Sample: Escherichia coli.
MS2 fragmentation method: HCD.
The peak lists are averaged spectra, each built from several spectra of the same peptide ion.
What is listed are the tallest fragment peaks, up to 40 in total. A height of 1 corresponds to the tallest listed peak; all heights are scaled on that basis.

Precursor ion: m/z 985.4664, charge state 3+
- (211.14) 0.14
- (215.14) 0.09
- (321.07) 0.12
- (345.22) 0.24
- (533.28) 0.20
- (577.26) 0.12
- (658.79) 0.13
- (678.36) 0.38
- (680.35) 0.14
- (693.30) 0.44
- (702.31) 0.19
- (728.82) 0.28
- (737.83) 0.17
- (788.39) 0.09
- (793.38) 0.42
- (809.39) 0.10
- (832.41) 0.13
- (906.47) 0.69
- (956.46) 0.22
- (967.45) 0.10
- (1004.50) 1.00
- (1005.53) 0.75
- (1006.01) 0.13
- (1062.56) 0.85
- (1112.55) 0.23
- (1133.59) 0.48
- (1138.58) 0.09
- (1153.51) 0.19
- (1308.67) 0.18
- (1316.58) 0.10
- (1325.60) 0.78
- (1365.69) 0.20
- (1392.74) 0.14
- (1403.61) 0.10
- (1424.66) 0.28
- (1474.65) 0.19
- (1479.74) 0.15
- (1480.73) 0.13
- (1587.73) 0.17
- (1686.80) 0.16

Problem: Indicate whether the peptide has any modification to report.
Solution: Yes. Modification list: dioxidation on C18.

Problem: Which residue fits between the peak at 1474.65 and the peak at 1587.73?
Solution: The gap amounts to 113.08; the matching residue is leucine or isoleucine (L/I) at residue mass 113.08.

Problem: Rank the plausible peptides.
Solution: {"APAMMAGHSLGEYSALVC[Dioxidation]AGVIDFADAVR": 0.99}

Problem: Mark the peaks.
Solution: 345.22 is y3 | 577.26 is b12²⁺ | 658.79 is b13²⁺ | 678.36 is y6 | 693.30 is b14-H2O²⁺ | 702.31 is b14²⁺ | 728.82 is b15-H2O²⁺ | 737.83 is b15²⁺ | 793.38 is y7 | 906.47 is y8 | 967.45 is b10 | 1005.53 is y9 | 1062.56 is y10 | 1133.59 is y11 | 1153.51 is b12 | 1316.58 is b13 | 1403.61 is b14 | 1474.65 is b15 | 1587.73 is b16 | 1686.80 is b17

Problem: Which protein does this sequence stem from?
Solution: Malonyl CoA-acyl carrier protein transacylase (fabD, P0AAI9), residues 84 to 112.